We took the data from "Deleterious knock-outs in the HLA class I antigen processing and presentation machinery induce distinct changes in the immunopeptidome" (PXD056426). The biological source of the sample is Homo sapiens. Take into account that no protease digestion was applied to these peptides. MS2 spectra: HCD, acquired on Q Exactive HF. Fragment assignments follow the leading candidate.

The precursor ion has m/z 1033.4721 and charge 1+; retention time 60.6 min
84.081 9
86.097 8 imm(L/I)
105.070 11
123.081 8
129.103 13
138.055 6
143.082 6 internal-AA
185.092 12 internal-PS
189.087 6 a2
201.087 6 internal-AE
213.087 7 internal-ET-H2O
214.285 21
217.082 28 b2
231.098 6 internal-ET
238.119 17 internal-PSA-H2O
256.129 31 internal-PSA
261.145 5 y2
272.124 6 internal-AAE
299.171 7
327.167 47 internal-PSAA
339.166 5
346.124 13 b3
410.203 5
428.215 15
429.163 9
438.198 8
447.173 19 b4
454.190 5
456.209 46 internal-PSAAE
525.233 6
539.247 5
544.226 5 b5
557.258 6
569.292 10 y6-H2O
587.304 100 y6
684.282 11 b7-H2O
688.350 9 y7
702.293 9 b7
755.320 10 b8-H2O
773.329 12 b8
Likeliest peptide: SEETPSAAEL
ID confidence: confident, 99%
Mass error: +3.6 ppm
Protein: Lysine-specific demethylase 5B (KDM5B, Q9UGL1)
Residues: 881-890
Organism: Homo sapiens
Measured neutral mass: 1032.465 Da
Order taken from the database: S1-E2, S6-A7, E9-L10